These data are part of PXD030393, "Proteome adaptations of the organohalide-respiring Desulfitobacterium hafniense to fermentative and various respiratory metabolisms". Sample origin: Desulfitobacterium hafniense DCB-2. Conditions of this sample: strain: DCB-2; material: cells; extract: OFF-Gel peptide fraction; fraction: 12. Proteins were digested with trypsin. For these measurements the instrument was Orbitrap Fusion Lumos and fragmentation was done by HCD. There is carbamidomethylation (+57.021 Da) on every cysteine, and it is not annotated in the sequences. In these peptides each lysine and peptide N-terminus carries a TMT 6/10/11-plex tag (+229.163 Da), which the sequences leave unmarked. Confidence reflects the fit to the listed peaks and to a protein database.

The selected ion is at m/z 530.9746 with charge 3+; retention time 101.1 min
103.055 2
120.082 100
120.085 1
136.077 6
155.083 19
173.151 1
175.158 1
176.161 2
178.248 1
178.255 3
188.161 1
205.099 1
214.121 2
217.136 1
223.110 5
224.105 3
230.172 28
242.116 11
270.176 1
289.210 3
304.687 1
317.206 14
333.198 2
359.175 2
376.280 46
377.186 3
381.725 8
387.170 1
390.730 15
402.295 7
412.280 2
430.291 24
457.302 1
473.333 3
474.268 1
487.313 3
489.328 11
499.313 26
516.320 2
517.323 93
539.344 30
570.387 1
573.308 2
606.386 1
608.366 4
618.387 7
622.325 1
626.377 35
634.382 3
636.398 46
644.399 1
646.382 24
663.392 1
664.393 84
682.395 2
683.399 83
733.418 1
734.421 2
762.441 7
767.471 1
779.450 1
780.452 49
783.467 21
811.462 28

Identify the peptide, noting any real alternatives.
SLSFFPGSYK - 0.99

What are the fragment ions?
{"F immonium": 120.082, "Y immonium": 136.077, "internal-PG": 155.083, "internal-PGS-18": 224.105, "whole tag": 230.172, "internal-PGS": 242.116, "y(2)(2+)": 270.176, "a(1)": 289.210, "y(3)-18(2+)": 304.687, "b(1)": 317.206, "y(4)-18(2+)": 333.198, "y(1)": 376.280, "y(5)-18(2+)": 381.725, "y(5)(2+)": 390.730, "a(2)": 402.295, "b(2)-18": 412.280, "b(2)": 430.291, "a(3)": 489.328, "b(3)-18": 499.313, "b(3)": 517.323, "y(2)": 539.344, "y(3)-18": 608.366, "y(3)": 626.377, "a(4)": 636.398, "b(4)-18": 646.382, "b(4)": 664.393, "y(4)": 683.399, "y(5)-18": 762.441, "y(5)": 780.452, "a(5)": 783.467, "b(5)": 811.462}